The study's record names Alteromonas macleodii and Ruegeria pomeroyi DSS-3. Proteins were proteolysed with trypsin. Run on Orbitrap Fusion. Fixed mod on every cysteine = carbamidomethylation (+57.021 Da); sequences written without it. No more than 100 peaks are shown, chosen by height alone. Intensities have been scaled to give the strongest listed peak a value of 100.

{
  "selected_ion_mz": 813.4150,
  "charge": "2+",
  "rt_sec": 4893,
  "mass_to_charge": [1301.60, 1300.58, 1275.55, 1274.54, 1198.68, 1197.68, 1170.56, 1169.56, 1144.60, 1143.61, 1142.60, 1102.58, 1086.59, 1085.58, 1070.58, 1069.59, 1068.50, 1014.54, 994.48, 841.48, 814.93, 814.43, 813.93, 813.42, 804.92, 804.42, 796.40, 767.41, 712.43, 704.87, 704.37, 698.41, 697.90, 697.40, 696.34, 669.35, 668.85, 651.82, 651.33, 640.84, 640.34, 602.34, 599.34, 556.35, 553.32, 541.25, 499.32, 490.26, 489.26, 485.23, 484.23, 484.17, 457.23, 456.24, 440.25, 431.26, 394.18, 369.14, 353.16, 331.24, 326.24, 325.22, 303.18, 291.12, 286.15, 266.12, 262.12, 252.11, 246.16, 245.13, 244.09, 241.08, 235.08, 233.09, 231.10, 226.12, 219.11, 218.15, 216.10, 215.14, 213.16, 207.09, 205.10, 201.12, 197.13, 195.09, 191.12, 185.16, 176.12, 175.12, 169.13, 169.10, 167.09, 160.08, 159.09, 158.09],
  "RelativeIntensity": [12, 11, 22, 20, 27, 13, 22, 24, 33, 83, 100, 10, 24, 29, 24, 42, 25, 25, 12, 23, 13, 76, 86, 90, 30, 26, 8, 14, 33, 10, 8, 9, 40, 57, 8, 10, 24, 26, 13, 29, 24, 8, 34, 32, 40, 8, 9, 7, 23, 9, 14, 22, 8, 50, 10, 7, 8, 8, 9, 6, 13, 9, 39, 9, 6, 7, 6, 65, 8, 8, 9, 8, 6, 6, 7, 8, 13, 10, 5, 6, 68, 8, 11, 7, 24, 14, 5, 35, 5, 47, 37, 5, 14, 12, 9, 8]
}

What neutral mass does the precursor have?
First m/z − 1.00728, then × 2: 1624.815 Da.

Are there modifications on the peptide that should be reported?
No reportable modification.

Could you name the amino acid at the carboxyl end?
Arginine (R).

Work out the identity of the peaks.
1142.60 (y11), 1143.61 (y11 isotope), 252.11 (int. GHG), 456.24 (a5), 175.12 (y1), 303.18 (y3), 804.92 (p-H2O^2 isotope), 1085.58 (y10), 640.84 (y12^2 isotope), 804.42 (p-H2O^2), 1014.54 (y9), 640.34 (y12^2), 668.85 (y13^2), 1086.59 (y10 isotope), 489.26 (y4), 484.23 (b5), 219.11 (b2), 669.35 (y13^2 isotope), 704.87 (y14^2 isotope), 159.09 (imm. W), 485.23 (b5 isotope), 541.25 (b6), 602.34 (y5), 704.37 (y14^2), 158.09 (y1-NH3), 246.16 (y2), 266.12 (int. AGH), 490.26 (y4 isotope), 286.15 (y3-NH3), 176.12 (y1 isotope), 191.12 (a2)

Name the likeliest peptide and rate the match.
FAAGHGANNALLWGAR
Probability: 99%

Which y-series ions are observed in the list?
y1, y2, y3, y4, y5, y9, y10, y11, y12, y13 and y14.

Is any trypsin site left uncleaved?
No missed sites.